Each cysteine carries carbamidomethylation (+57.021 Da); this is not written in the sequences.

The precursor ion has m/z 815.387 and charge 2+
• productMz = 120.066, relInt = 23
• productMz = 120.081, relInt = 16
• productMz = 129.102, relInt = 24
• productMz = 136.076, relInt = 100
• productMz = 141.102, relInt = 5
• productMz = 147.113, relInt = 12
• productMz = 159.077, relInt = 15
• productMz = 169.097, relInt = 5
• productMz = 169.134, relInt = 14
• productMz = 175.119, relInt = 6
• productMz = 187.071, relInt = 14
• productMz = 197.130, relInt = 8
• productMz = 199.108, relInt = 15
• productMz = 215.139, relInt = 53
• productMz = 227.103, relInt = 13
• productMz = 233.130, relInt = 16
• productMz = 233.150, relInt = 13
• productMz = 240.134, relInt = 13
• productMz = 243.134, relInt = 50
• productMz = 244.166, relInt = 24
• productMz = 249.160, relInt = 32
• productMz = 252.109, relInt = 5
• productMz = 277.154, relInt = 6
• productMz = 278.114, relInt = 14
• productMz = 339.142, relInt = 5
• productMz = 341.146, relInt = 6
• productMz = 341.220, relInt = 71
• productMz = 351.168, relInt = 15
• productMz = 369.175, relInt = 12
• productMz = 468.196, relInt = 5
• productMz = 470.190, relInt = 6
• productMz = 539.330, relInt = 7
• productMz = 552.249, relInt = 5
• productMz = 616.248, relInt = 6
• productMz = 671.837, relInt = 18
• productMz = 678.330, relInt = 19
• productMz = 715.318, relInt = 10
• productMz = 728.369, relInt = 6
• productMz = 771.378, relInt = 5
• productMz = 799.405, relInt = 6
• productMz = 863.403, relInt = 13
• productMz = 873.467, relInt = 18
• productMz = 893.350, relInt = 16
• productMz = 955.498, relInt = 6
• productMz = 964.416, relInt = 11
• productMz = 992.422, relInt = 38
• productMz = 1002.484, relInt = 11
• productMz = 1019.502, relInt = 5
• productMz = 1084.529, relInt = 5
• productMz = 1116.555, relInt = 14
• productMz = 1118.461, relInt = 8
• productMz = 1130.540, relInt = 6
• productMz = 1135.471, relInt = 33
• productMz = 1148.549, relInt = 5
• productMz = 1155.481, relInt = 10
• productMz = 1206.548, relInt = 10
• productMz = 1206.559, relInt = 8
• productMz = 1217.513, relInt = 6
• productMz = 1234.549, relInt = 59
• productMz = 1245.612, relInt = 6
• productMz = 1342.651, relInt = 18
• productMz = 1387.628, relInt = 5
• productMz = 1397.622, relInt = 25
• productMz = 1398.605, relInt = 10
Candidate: DATPENESFANLPPK
Certainty: 90%
Formula: C71H108N18O26 | Explained intensity: 23% | Backbone bonds with an ion: 7 of 14 | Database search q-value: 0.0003 | From protein: aldehyde dehydrogenase (NAD(+)) (BJF96_g5385, A0AA45ALE7) | Taxon: Verticillium dahliae | Measured neutral mass: 1628.759 Da | Order not fixed by the main ion series: D1-A2, N6-L12
Peak annotations: y3 = 341.220, y1-H2O = 129.102, y2 = 244.166, y12 = 1342.651, y12^2+ = 671.837, imm F = 120.081, a2 = 159.077, b2 = 187.071, y10 = 1116.555, y1 = 147.113, y11 = 1245.612, PEN internal = 341.146, PENE internal = 470.190

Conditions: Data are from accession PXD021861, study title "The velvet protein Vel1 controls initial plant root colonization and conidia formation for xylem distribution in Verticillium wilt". In terms of species, the sample is from Verticillium dahliae JR2. Enzymatic digestion was performed using trypsin. The spectra were recorded on Q Exactive HF. Fragment m/z values are singly charged equivalents where a charge could be assigned, and as recorded otherwise.